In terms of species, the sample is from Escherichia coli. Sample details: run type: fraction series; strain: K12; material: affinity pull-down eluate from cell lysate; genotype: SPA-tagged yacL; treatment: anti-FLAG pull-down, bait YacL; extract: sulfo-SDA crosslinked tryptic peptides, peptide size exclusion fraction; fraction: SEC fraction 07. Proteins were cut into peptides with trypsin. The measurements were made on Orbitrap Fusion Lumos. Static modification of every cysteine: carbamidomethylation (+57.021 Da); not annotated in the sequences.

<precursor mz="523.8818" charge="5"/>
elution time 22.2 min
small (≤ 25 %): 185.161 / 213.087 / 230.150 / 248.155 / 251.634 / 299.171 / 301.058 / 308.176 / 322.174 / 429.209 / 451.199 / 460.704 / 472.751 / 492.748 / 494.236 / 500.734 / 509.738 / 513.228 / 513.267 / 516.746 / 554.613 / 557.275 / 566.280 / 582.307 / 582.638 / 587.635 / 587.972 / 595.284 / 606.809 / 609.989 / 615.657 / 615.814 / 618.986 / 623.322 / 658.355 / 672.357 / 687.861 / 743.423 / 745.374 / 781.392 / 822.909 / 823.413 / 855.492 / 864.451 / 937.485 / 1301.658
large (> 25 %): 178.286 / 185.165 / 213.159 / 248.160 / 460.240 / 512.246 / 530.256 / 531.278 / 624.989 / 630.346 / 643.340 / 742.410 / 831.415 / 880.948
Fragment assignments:
y2 +TK: 248.16
y4 +PD: 460.24
y5 +A: 531.28
y6 +V: 630.35
y7 +I: 743.42
y13++: 687.86
y14++ +D: 745.37
y16++ +TA: 831.42
y16+++: 554.61
y17++ +V: 880.95
y17+++: 587.64
y18++ +I: 937.49
y19+++ +V: 658.36
b4: 429.21
b5 +T: 530.26
b6 +L: 643.34
b6++: 322.17
b7 +V: 742.41
b8 +I: 855.49
b17+++: 582.31
b18+++ +Q: 624.99
y5-H2O: 513.27
y16-NH3++: 822.91
b5-H2O: 512.25
b5-NH3: 513.23
a2: 230.15
internal-LV-CO: 185.17
internal-PD: 213.09
internal-LV: 213.16
b17+++ isotope: 582.64
y17+++ isotope: 587.97
y16-NH3++ isotope: 823.41
Leading candidate: KEGNTLVIVTADHAHASQIVAPDTK
Certainty: 99%
Next best: none
Calculated monoisotopic mass: 2614.3715 Da; Explained intensity: 72%; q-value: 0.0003; Residues whose order the peaks leave open: K1-N4, T10-A11, H13-S17, P22-D23, T24-K25